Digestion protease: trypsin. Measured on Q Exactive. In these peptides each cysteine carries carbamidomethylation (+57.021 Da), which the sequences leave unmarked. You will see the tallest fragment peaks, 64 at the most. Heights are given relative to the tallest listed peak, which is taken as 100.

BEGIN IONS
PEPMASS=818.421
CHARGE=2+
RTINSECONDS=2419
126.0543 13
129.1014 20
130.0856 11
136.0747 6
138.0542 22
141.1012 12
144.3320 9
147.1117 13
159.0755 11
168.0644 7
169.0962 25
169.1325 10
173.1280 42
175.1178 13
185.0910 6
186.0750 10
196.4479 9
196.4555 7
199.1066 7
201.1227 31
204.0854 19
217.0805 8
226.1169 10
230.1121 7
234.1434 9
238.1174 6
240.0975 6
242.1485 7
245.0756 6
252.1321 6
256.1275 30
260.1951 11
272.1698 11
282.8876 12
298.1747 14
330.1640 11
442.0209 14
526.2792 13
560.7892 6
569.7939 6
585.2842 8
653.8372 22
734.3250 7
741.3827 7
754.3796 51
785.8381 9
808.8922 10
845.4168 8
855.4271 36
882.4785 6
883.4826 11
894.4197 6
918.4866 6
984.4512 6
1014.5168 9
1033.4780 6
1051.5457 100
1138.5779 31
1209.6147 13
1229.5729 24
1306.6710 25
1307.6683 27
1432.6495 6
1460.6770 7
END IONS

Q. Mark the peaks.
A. 175.12 [y1 +R]; 272.17 [y2 +P]; 754.38 [y6]; 855.43 [y7 +T]; 1051.55 [y9 +PV]; 526.28 [y9²⁺]; 1138.58 [y10 +S]; 569.79 [y10²⁺]; 1209.61 [y11 +A]; 1306.67 [y12 +P]; 653.84 [y12²⁺]; 201.12 [b2 +TV]; 330.16 [b3 +E]; 585.28 [b6 +PAS]; 560.79 [y10-H2O²⁺]; 173.13 [a2]; 141.10 [int. PA-CO]; 159.08 [int. AS]; 169.10 [int. PA]; 185.09 [int. SP]; 199.11 [int. TP]; 226.12 [int. QP]; 238.12 [int. PAS-H2O]; 256.13 [int. PAS]; 298.17 [int. PVT]; 1307.67 [y12 isotope]

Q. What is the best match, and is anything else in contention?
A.
* TVEPASPVTPEQQPR - 0.99

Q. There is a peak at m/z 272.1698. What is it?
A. Ion y2 is the peak at m/z 272.1698: the last 2 residues (PR), charge 1+.